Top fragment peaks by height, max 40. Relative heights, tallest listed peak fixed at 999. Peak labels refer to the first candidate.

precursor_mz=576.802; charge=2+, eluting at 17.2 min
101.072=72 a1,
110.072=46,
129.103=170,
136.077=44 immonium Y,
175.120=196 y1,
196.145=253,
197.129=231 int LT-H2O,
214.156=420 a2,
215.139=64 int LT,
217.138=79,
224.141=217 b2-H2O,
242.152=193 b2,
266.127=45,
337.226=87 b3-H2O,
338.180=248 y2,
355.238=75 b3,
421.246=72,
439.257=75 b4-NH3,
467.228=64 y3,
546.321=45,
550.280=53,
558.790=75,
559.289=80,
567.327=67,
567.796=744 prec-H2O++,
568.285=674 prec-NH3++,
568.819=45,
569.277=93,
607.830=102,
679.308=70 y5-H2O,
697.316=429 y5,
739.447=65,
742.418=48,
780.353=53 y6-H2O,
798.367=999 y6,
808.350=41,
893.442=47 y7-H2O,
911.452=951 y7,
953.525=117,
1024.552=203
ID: QLLTETEYR, probability 99%
Matched intensity: 78%
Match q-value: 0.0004
Protein: DNA-directed RNA polymerase subunit beta' (rpoC, A0A8S0WLQ8)
Residues: 148-156
Species: Acididesulfobacillus acetoxydans
Observed mass: 1151.589 Da
Residues whose order the peaks leave open: Q1-L2, E5-T6

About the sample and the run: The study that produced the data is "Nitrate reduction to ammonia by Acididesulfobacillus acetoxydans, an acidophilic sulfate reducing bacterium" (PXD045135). The specimen is from Acididesulfobacillus acetoxydans. Experimental condition: strain: DSM 29876; material: cells; medium: anoxic basal medium with glycerol and yeast extract; time: mid-exponential phase; treatment: nitrate as electron acceptor (20 mM nitrate). Protein digestion was performed with trypsin. Fragmentation was carried out by HCD, with Orbitrap Exploris 480 as the instrument.